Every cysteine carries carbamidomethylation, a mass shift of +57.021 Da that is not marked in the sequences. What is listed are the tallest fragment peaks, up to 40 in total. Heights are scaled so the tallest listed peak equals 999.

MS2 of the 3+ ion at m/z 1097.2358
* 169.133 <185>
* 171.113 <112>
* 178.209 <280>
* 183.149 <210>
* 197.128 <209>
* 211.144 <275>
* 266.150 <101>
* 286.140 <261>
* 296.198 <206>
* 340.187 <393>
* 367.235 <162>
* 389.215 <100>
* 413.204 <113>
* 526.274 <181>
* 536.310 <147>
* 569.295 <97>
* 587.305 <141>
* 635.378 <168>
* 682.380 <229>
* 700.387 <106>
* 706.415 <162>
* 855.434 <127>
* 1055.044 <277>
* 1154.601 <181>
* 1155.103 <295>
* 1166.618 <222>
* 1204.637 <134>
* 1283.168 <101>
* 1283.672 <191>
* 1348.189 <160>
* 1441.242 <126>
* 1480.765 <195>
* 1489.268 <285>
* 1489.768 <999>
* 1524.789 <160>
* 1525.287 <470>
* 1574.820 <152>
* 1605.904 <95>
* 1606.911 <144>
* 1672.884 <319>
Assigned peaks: no assignments
Likeliest peptide: unknown
Measured neutral mass: 3288.686 Da

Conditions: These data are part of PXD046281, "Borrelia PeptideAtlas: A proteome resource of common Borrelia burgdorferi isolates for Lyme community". The sample comes from Borreliella burgdorferi. Sample details: run type: fraction series; strain: B31-5A4; extract: total proteome, high pH reversed-phase fractionation; fraction: fraction 6.